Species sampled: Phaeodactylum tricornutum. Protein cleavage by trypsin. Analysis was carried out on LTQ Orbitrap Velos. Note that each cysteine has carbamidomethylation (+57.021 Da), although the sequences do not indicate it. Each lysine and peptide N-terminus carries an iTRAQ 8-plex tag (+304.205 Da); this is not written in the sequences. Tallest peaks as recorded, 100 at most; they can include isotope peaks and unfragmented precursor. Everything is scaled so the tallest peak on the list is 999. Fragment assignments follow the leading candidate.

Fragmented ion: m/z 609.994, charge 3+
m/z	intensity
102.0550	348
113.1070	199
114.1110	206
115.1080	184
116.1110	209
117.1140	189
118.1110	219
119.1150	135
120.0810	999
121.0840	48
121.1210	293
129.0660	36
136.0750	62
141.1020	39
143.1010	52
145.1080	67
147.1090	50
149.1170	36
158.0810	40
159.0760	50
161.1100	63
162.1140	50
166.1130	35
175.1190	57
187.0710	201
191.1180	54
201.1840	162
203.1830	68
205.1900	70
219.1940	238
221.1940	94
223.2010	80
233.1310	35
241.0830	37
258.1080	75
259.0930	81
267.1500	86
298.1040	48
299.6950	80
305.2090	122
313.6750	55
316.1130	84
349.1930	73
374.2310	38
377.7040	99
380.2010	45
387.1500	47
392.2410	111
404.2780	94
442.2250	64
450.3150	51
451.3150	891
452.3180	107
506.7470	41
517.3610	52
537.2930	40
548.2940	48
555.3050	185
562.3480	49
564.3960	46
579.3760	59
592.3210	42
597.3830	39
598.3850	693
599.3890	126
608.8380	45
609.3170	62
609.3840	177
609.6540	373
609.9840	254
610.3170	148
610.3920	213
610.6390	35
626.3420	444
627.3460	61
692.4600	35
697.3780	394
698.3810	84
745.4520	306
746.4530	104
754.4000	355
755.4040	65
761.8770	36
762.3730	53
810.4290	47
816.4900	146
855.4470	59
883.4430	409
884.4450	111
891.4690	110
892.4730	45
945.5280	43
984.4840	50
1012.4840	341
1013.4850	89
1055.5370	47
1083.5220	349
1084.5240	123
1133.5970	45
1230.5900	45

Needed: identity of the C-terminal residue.
Lysine, written K.

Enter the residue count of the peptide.
Number of residues: 11.

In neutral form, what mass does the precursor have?
Multiplying (m/z − 1.00728) by 3 gives a neutral mass of 1826.960 Da.

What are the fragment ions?
451.3150 y(1), 598.3850 y(2), 299.6950 y(2)²⁺, 745.4520 y(3), 816.4900 y(4), 945.5280 y(5), 392.2410 b(1), 555.3050 b(2), 626.3420 b(3), 697.3780 b(4), 754.4000 b(5), 883.4430 b(6), 1012.4840 b(7), 1083.5220 b(8), 1230.5900 b(9), 537.2930 b(2)-H2O, 855.4470 a(6), 984.4840 a(7), 129.0660 int. AG, 159.0760 int. GE-CO, 187.0710 int. GE, 241.0830 int. EE-H2O, 258.1080 int. AGE, 259.0930 int. EE, 298.1040 int. GEE-H2O, 316.1130 int. GEE, 387.1500 int. AGEE, 102.0550 immonium E, 136.0750 immonium Y, 305.2090 intact tag, 113.1070 reporter, 114.1110 reporter, 115.1080 reporter, 116.1110 reporter, 117.1140 reporter, 118.1110 reporter, 119.1150 reporter, 121.1210 reporter, 452.3180 y(1) M+1, 599.3890 y(2) M+1, 627.3460 b(3) M+1, 698.3810 b(4) M+1, 746.4530 y(3) M+1, 755.4040 b(5) M+1, 884.4450 b(6) M+1, 1013.4850 b(7) M+1, 1084.5240 b(8) M+1

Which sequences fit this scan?
SYAAGEEAFFK
Chance of being right: 0.99

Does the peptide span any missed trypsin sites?
No site was missed.

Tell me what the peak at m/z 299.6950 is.
m/z 299.6950 = y(2)²⁺; the last 2 residues (FK), charge 2+.

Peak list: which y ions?
y1, y2, y3, y4 and y5.

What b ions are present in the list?
b1, b2, b3, b4, b5, b6, b7, b8 and b9.